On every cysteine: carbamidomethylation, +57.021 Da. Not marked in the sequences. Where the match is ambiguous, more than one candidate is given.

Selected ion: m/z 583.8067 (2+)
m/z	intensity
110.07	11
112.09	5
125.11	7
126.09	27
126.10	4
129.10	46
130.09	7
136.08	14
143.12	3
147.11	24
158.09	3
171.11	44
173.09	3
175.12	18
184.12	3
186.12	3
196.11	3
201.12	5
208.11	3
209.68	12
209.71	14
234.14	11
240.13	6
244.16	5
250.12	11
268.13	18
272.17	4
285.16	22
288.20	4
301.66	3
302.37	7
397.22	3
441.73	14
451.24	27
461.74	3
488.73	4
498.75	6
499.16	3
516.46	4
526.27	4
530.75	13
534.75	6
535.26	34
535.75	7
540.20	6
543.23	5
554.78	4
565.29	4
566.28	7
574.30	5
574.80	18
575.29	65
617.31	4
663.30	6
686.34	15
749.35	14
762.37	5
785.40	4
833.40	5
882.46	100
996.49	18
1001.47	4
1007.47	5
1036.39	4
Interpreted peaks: {"y1": 147.11, "y2": 234.14, "y6": 686.34, "y7": 785.40, "y8": 882.46, "y8++": 441.73, "y9": 996.49, "y9++": 498.75, "b1": 171.11, "b2": 285.16, "y1-H2O": 129.10, "y1-NH3": 130.09, "b2-NH3": 268.13, "b5-NH3": 565.29, "a1": 143.12, "parent-H2O++": 574.80, "parent-NH3++": 575.29, "VT internal": 201.12, "imm. Y": 136.08}
Suggested sequence: (ac)-KNPVTSTYSK, 0.99
Modifications: acetylation on the N-terminus
Molecular formula: C51H83N13O18
Error: +0.8 ppm
Source protein: 5'-AMP-activated protein kinase catalytic subunit alpha-1 (PRKAA1, Q13131)
Residues: 448-457
Taxon: Homo sapiens

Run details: Source organism: Homo sapiens. Proteins were cut into peptides with trypsin. Fragmentation was done with HCD.